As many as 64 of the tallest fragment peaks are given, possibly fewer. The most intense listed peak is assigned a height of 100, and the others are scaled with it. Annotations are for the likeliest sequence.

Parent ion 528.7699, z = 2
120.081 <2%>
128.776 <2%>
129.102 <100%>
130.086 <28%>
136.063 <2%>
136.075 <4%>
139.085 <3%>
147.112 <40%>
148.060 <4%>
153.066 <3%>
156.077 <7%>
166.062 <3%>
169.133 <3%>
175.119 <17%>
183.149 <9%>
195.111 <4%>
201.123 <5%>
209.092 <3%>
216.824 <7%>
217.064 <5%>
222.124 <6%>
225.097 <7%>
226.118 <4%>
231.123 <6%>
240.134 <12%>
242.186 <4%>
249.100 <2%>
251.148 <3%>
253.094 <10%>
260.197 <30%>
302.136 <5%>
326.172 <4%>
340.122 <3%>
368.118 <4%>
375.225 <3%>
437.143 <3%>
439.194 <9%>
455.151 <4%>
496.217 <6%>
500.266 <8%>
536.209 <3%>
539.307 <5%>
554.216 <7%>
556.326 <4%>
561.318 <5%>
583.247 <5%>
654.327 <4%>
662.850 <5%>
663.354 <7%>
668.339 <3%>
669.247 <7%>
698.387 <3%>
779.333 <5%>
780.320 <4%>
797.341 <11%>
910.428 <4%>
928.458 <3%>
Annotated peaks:
| m/z | ion |
|---|---|
| 147.11 | y1 |
| 260.20 | y2 |
| 375.23 | y3 |
| 561.32 | y5 |
| 698.39 | y6 |
| 496.22 | b4 |
| 583.25 | b5 |
| 797.34 | b7 |
| 910.43 | b8 |
| 129.10 | y1-H2O |
| 130.09 | y1-NH3 |
| 242.19 | y2-H2O |
| 226.12 | b2-H2O |
| 779.33 | b7-H2O |
| 780.32 | b7-NH3 |
| 302.14 | int(SVD) |
| 368.12 | int(DDH) |
| 439.19 | int(DHSV) |
| 455.15 | int(DDHS) |
Sequences that fit: {"KDDHSVDIK": 0.50, "KDDHSVDLK": 0.50}

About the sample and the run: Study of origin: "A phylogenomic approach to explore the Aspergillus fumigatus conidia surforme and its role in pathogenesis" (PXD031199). The sample: material: conidial surface peptides (trypsin shaving); medium: potato dextrose agar. Proteins were digested with trypsin. Spectrometer: Q Exactive HF.